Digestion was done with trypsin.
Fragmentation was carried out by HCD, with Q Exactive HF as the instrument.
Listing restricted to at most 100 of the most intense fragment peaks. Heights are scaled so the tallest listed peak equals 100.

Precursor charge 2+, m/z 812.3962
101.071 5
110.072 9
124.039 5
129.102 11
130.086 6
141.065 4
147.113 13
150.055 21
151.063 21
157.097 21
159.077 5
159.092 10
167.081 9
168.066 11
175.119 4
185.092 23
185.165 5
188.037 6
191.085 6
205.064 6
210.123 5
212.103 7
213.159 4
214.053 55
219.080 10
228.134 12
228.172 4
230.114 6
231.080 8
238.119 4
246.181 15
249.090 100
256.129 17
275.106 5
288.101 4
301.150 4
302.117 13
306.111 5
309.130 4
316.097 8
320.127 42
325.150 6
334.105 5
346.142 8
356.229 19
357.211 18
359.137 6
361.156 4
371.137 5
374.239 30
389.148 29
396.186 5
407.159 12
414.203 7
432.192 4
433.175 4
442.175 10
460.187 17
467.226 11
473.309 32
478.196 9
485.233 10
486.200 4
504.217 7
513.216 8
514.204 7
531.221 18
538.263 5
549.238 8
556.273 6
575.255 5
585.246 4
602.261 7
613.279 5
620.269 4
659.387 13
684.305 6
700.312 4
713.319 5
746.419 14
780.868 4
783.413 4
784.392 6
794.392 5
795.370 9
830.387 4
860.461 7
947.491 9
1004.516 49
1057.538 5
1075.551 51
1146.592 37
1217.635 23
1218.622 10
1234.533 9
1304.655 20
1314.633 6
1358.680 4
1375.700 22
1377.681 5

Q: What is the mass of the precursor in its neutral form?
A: Applying (m/z − 1.00728) × 2 yields 1622.778 Da.

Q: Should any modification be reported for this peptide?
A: Affirmative: oxidation on M2.

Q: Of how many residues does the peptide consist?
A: Residues: 16.

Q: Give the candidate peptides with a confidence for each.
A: TM[Oxidation]ASAAAGSNSWVQVK
Chance of being right: 99%
Other possibilities: none in contention

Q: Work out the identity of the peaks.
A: 101.071 is Q immonium | 129.102 is y1-H2O | 130.086 is y1-NH3 | 141.065 is internal AS-H2O | 147.113 is y1 | 159.077 is internal AS | 159.092 is W immonium | 185.092 is b2-CH4SO | 191.085 is internal M[Oxidation]A-CO | 212.103 is internal ASA-H2O | 219.080 is internal M[Oxidation]A | 228.134 is internal VQ | 228.172 is y2-H2O | 230.114 is internal ASA | 231.080 is b2-H2O | 246.181 is y2 | 249.090 is b2 | 256.129 is b3-CH4SO | 288.101 is internal M[Oxidation]AS-H2O | 301.150 is internal ASAA | 302.117 is b3-H2O | 306.111 is internal M[Oxidation]AS | 320.127 is b3 | 356.229 is y3-H2O | 357.211 is y3-NH3 | 374.239 is y3 | 389.148 is b4-H2O | 407.159 is b4 | 460.187 is b5-H2O | 473.309 is y4 | 478.196 is b5 | 485.233 is b6-CH4SO | 531.221 is b6-H2O | 549.238 is b6 | 556.273 is b7-CH4SO | 602.261 is b7-H2O | 620.269 is b7 | 659.387 is y5 | 746.419 is y6 | 860.461 is y7 | 947.491 is y8 | 1004.516 is y9 | 1057.538 is y10-H2O | 1075.551 is y10 | 1146.592 is y11 | 1217.635 is y12 | 1304.655 is y13 | 1358.680 is y14-NH3 | 1375.700 is y14

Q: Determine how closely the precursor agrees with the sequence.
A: The expected m/z is 812.3934, making the error +3.4 ppm.